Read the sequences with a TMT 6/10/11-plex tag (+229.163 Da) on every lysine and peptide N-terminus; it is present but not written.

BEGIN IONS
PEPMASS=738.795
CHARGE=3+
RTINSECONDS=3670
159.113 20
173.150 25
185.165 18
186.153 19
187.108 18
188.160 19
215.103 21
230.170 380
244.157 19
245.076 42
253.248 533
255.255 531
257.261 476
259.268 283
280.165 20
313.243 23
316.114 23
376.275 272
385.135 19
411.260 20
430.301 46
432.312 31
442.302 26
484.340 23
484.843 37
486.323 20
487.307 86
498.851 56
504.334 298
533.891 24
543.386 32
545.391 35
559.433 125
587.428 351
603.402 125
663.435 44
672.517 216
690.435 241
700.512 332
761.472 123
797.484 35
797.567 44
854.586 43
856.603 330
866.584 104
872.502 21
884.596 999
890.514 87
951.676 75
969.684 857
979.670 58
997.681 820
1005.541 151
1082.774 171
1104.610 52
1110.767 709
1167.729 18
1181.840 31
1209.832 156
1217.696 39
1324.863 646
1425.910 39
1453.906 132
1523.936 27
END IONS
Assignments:
m/z 159.113: internal SV-CO
m/z 187.108: internal SV
m/z 215.103: internal VD
m/z 230.170: cleaved tag
m/z 244.157: y2-NH3²⁺
m/z 245.076: internal DE
m/z 316.114: internal DEA
m/z 376.275: y1
m/z 411.260: internal LPSI
m/z 486.323: y2-H2O
m/z 487.307: y2-NH3
m/z 504.334: y2
m/z 559.433: a1
m/z 587.428: b1
m/z 603.402: y3
m/z 672.517: a2
m/z 690.435: y4
m/z 700.512: b2
m/z 761.472: y5
m/z 797.484: b11-H2O²⁺
m/z 797.567: b3
m/z 856.603: a4
m/z 866.584: b4-H2O
m/z 872.502: y6-H2O
m/z 884.596: b4
m/z 890.514: y6
m/z 969.684: a5
m/z 979.670: b5-H2O
m/z 997.681: b5
m/z 1005.541: y7
m/z 1082.774: a6
m/z 1104.610: y8
m/z 1110.767: b6
m/z 1181.840: a7
m/z 1209.832: b7
m/z 1217.696: y9
m/z 1324.863: b8
m/z 1425.910: a9
m/z 1453.906: b9
Proposed peptide: KLPSILVDEASVQK
Estimated probability: 99%
Modifications: only the fixed ones
Chemical formula: C92[13C]12H179N20[15N]3O28
Calculated monoisotopic mass: 2213.3604 Da
Matched intensity: 77%
Backbone bonds with an ion: 13 of 13
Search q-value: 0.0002
Source protein: Proteasome subunit alpha type (KIW84_010262, A0A9D4YJD4)
Residues: 51-64

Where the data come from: Source species: Lathyrus oleraceus subsp. oleraceus. Experimental condition: material: seed protein isolate. The protease here was trypsin. Note that the instrument was Q Exactive.